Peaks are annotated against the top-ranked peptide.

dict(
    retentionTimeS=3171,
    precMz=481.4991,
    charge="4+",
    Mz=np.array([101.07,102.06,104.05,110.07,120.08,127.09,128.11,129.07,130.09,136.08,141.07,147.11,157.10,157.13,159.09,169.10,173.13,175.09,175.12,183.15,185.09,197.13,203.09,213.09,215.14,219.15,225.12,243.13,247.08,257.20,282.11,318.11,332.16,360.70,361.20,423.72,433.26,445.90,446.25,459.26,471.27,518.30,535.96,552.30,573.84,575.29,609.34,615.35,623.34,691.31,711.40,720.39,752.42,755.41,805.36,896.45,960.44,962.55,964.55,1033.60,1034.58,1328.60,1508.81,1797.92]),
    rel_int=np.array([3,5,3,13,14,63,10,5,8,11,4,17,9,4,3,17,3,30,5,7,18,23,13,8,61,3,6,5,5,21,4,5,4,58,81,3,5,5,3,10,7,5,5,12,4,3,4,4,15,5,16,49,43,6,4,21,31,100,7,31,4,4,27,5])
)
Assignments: 147.11: y1 +K; 459.26: y5; 615.35: y6 +R; 752.42: y7 +H; 433.26: y8^2 +L; 962.55: y9 +P; 1033.60: y10 +A; 573.84: y11^2 +L; 711.40: y14^2 +SST; 1508.81: y15 +S; 535.96: y16^3 +P; 203.09: b2 +AM; 318.11: b3 +D; 130.09: y1-NH3; 175.09: a2; 104.05: imm M; 110.07: imm H
Hits:
- AMDPSSSTLAPLHRPGASK, near certain, 99%
Mass error: -0.4 ppm

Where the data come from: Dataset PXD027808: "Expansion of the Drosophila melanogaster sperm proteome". Species of origin: Drosophila melanogaster. Experimental condition: strain: w1118; material: sperm from seminal vesicles; time: 7 days old; medium: cornmeal medium. Proteins were subjected to digestion with trypsin. Measured on Q Exactive.